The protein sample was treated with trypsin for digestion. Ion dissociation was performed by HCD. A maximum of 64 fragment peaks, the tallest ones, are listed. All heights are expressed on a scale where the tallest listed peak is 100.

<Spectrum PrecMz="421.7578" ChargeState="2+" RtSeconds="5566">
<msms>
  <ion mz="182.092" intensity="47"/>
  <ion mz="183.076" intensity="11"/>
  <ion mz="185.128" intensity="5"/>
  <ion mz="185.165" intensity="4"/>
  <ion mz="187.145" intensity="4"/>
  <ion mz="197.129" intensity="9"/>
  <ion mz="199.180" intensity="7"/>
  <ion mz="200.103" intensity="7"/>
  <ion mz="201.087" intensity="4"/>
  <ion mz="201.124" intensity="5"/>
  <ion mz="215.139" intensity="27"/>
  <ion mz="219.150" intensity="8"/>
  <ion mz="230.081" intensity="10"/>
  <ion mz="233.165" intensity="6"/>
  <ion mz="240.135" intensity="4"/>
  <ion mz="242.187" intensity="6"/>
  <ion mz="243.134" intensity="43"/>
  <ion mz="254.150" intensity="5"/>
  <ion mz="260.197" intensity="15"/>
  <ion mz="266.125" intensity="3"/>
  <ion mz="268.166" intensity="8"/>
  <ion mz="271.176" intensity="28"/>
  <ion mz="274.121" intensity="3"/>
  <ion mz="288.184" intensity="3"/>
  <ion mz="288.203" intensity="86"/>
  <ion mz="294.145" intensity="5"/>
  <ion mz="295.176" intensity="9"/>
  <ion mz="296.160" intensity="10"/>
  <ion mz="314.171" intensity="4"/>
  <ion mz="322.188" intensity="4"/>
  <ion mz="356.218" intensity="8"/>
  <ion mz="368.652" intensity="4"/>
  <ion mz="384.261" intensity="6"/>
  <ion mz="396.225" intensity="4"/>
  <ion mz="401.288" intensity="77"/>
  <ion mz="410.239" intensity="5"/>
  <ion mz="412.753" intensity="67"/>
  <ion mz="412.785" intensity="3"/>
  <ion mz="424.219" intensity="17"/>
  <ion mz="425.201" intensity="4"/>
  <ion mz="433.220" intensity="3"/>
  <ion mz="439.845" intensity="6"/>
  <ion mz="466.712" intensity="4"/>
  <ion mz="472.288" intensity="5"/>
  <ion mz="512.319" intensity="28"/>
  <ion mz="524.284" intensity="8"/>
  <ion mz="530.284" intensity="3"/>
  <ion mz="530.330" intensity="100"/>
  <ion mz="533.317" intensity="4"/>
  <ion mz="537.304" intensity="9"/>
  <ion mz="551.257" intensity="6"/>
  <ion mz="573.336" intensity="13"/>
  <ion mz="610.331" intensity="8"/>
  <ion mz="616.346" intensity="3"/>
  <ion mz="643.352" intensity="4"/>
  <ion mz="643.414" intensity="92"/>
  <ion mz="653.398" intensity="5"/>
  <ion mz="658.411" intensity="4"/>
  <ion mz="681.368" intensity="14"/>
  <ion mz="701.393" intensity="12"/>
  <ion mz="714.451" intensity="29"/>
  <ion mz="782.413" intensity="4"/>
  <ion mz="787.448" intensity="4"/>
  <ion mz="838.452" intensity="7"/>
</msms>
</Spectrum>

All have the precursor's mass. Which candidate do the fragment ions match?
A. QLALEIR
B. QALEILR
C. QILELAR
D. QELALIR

Candidate B: QALEILR. Per candidate, the matched b and y ions number 3 for A, 6 for B, 1 for C and 3 for D.

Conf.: 99%
Fragment ions:
y4: 530.330
y5: 643.414
y2: 288.203
y3: 401.288
precursor-H2O++: 412.753
b2-H2O: 182.092
y6: 714.451
y4-H2O: 512.319
y2-NH3: 271.176
b4-H2O: 424.219
b2-NH3: 183.076
b3-NH3: 296.160
b5-H2O: 537.304
b3-H2O: 295.176
internal LEI: 356.218
b2: 200.103
y3-NH3: 384.261
internal AL: 185.128
b4-NH3: 425.201
Probable second peptide in the scan: LEALHQGLDIR (3+), giving b2 243.134, b3 314.171, y5 573.336, y6 701.393, y7 838.452